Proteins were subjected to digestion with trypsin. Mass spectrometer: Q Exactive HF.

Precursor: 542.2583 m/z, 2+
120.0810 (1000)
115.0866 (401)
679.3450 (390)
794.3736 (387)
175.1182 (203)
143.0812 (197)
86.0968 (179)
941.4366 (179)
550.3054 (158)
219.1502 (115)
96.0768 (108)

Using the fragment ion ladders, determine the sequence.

For precursor m/z 542.2583 and charge 2+: neutral mass 1082.502 Da.

y series (read from the C-terminus; start 19.018, water plus a proton):
y1 175.1182: +156.1004 = R
y ion 550.3054: +375.1872 = an unresolved gap
y ion 679.3450: +129.0396 = E
y ion 794.3736: +115.0286 = D
y ion 941.4366: +147.0630 = F
Whole peptide (MH+) minus the last y ion: 142.07 = perhaps A + A

What the steps support is {142.07}FDE{375.1872}R; they leave the rest open.

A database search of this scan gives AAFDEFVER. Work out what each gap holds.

142.07 = AA (calculated 142.074)
375.1872 = FVE (calculated 375.179)
Calculated mass 1082.503 Da; observed 1082.502 Da.

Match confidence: 99%
Ion assignments:
ion	m/z
y1	175.1182
y4	550.3054
y5	679.3450
y6	794.3736
y7	941.4366
b2	143.0812
a2	115.0866
imm(F)	120.0810